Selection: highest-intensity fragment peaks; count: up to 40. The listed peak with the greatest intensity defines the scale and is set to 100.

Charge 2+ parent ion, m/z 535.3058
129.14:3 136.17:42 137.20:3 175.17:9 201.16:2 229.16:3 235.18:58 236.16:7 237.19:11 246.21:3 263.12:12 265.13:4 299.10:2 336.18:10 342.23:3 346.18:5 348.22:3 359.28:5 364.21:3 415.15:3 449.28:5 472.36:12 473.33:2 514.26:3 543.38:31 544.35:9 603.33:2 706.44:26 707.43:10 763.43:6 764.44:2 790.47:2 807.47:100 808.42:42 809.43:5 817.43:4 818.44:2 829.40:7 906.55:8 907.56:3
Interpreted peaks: 175.17 -> y1, 229.16 -> y2-NH3, 235.18 -> a2, 246.21 -> y2, 263.12 -> b2, 336.18 -> a3, 342.23 -> y3-NH3, 346.18 -> b3-H2O, 359.28 -> y3, 364.21 -> b3, 472.36 -> y4, 473.33 -> y4 13C, 543.38 -> y5, 544.35 -> y5 13C, 706.44 -> y6, 707.43 -> y6 13C, 790.47 -> y7-NH3, 807.47 -> y7, 808.42 -> y7 13C, 906.55 -> y8, 907.56 -> y8 13C
Putative peptide: YVTYALIAR
Confidence in the match: 0.99
Lower-ranked matches: -
Chemical formula: C51H80N12O13
Monoisotopic mass: 1068.5968 Da
Error: +0.2 ppm
Explained intensity: 75%
Backbone bonds with an ion: 8 of 8
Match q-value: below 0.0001
Protein match: Phycobilisome protein (Tery_0997, Q117E9)
Residues: 94-102
Species: Trichodesmium erythraeum

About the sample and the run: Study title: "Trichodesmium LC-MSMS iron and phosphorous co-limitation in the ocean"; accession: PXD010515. Species: Trichodesmium erythraeum IMS101. Trichodesmium erythraeum IMS101 was grown under replete, iron-limited, phosphorus-limited and Fe/P co-limited conditions. Cell lines had been selected under 380 or 750 ppm CO2 for about 7 years. The study compares label-free proteomes across nutrient and CO2 treatments with three biological replicates each. Conditions of this sample: strain: IMS101. Peptides were generated by digestion with trypsin. Instrument used: Orbitrap Fusion. Fragment masses are of low resolution, good to about 0.5 m/z.